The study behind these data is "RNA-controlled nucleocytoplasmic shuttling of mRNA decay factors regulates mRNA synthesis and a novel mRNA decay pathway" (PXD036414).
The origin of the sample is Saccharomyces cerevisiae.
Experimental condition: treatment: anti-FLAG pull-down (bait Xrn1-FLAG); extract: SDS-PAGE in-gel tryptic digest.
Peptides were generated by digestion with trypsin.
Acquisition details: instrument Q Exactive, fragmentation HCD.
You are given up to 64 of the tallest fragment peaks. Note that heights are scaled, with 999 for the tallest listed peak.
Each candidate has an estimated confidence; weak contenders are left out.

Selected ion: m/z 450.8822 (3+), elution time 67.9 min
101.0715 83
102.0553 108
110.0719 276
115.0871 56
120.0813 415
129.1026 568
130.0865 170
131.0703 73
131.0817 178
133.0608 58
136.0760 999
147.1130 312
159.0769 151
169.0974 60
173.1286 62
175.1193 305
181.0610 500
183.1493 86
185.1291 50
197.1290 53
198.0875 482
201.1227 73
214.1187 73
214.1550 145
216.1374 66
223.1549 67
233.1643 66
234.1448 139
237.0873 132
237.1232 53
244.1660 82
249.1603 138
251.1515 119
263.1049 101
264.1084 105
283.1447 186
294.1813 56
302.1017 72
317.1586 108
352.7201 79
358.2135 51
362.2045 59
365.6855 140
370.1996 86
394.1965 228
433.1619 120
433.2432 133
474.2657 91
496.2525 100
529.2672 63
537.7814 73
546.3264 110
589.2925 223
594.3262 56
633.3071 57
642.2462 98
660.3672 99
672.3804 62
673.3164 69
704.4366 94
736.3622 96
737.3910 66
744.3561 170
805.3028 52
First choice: C(cam)HIC(cam)AYIASQK
Est. probability: 0.98
Molecular formula: C57H91N17O17S2
Explained intensity: 31%
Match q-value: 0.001
Taxon: Saccharomyces cerevisiae
Neutral mass: 1349.625 Da
What each peak is:
101.0715 83 imm Q
102.0553 108 unassigned
110.0719 276 imm H
115.0871 56 unassigned
120.0813 415 unassigned
129.1026 568 y1-H2O
130.0865 170 y1-NH3
131.0703 73 unassigned
131.0817 178 unassigned
133.0608 58 unassigned
136.0760 999 imm Y
147.1130 312 y1
159.0769 151 unassigned
169.0974 60 unassigned
173.1286 62 unassigned
175.1193 305 unassigned
181.0610 500 unassigned
183.1493 86 unassigned
185.1291 50 unassigned
197.1290 53 unassigned
198.0875 482 unassigned
201.1227 73 unassigned
214.1187 73 unassigned
214.1550 145 unassigned
216.1374 66 unassigned
223.1549 67 unassigned
233.1643 66 unassigned
234.1448 139 unassigned
237.0873 132 unassigned
237.1232 53 unassigned
244.1660 82 unassigned
249.1603 138 unassigned
251.1515 119 unassigned
263.1049 101 unassigned
264.1084 105 unassigned
283.1447 186 unassigned
294.1813 56 unassigned
302.1017 72 unassigned
317.1586 108 unassigned
352.7201 79 unassigned
358.2135 51 unassigned
362.2045 59 y3
365.6855 140 unassigned
370.1996 86 unassigned
394.1965 228 unassigned
433.1619 120 unassigned
433.2432 133 y4
474.2657 91 unassigned
496.2525 100 unassigned
529.2672 63 unassigned
537.7814 73 unassigned
546.3264 110 y5
589.2925 223 unassigned
594.3262 56 unassigned
633.3071 57 unassigned
642.2462 98 b5
660.3672 99 unassigned
672.3804 62 unassigned
673.3164 69 unassigned
704.4366 94 unassigned
736.3622 96 unassigned
737.3910 66 unassigned
744.3561 170 unassigned
805.3028 52 b6